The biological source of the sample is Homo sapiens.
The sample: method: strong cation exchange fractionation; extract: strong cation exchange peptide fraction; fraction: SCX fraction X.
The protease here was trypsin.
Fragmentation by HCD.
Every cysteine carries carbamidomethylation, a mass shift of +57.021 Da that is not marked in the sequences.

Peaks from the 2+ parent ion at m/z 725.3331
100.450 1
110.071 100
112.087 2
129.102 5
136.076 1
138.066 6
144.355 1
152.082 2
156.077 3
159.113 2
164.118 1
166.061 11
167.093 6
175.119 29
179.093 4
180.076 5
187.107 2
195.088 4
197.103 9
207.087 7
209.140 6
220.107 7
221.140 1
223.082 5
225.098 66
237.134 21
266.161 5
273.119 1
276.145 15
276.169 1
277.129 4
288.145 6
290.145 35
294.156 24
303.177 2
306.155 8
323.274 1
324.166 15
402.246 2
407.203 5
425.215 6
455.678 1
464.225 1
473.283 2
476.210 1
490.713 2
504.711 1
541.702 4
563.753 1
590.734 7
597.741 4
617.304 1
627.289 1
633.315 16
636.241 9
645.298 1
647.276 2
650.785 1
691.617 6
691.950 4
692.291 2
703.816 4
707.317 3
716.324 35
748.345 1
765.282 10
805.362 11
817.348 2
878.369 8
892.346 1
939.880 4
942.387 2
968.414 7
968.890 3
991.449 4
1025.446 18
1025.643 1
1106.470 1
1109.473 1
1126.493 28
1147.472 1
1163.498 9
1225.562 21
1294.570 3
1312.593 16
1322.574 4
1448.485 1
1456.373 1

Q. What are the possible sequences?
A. HSVTGYGDCAVGAR [0.99]

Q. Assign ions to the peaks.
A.
110.071 → imm(H)
112.087 → imm(R-NH3)
136.076 → imm(Y)
159.113 → int SV-CO
175.119 → y1
187.107 → int SV
197.103 → a2
207.087 → b2-H2O
225.098 → b2
303.177 → y3
306.155 → b3-H2O
324.166 → b3
402.246 → y4
407.203 → b4-H2O
425.215 → b4
464.225 → b5-H2O
473.283 → y5
504.711 → y10-NH3++
563.753 → y11++
617.304 → a6
627.289 → b6-H2O
633.315 → y6
645.298 → b6
716.324 → prec-H2O++
748.345 → y7
805.362 → y8
817.348 → b8
1025.446 → y10
1109.473 → y11-NH3
1126.493 → y11
1225.562 → y12
1312.593 → y13

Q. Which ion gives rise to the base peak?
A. The peak at m/z 110.071 belongs to imm(H), i.e. the immonium ion of histidine.

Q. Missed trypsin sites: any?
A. Missed sites: 0.